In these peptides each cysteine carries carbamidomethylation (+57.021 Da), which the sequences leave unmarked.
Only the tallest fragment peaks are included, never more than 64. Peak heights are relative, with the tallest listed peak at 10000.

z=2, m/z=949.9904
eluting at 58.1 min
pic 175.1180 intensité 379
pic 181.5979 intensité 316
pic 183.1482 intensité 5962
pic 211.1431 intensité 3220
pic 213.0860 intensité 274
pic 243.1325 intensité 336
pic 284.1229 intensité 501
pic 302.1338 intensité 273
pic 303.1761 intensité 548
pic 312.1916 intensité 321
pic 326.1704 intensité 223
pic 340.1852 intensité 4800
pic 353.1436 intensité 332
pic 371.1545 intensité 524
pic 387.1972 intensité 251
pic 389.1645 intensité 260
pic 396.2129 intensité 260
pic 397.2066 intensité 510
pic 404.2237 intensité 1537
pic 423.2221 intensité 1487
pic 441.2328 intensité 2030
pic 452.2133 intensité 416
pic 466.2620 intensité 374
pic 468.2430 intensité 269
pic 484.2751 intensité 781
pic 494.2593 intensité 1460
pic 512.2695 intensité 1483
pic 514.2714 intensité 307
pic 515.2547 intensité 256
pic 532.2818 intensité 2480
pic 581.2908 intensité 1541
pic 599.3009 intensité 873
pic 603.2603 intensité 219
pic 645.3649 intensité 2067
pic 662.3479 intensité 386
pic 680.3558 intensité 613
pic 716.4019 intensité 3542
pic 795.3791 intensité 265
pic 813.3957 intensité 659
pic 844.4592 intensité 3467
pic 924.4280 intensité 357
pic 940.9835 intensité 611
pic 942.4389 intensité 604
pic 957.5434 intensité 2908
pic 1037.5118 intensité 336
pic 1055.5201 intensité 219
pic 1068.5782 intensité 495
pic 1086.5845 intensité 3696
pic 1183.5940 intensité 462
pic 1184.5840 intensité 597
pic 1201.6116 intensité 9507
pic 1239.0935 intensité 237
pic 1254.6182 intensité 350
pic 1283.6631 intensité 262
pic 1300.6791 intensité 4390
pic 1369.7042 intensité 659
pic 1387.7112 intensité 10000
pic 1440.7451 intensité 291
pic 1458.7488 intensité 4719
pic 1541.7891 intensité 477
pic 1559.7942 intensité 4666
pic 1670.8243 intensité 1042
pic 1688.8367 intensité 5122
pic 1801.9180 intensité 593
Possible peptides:
1) PIETASVDELQALQTQR [99%]
Formula: C80H135N23O30; Calculated mass: 1897.9745 Da; Error: -4.4 ppm; Share of listed intensity explained: 95%; Bonds covered: 16 of 16; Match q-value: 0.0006; Neutral mass: 1897.966 Da; Peptide ends: one end was not made by the enzyme
Peaks accounted for:
ion	m/z
y1	175.1180
a2	183.1482
b2	211.1431
int IE	243.1325
int ETA-H2O	284.1229
int ETA	302.1338
y2	303.1761
a3	312.1916
b3	340.1852
y3-NH3	387.1972
int ETAS	389.1645
y3	404.2237
b4-H2O	423.2221
b4	441.2328
a5	484.2751
b5-H2O	494.2593
b5	512.2695
y4-H2O	514.2714
y4-NH3	515.2547
y4	532.2818
b6-H2O	581.2908
b6	599.3009
y5	645.3649
b7-H2O	680.3558
y6	716.4019
b8-H2O	795.3791
b8	813.3957
y7	844.4592
b9-H2O	924.4280
parent-H2O++	940.9835
b9	942.4389
y8	957.5434
b10-H2O	1037.5118
b10	1055.5201
y9-H2O	1068.5782
y9	1086.5845
y10-NH3	1184.5840
y10	1201.6116
b12	1254.6182
y11-NH3	1283.6631
y11	1300.6791
y12-H2O	1369.7042
y12	1387.7112
y13-H2O	1440.7451
y13	1458.7488
y14-H2O	1541.7891
y14	1559.7942
y15-H2O	1670.8243
y15	1688.8367
y16	1801.9180

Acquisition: The protease here was trypsin. These are HCD spectra acquired on Orbitrap Fusion Lumos.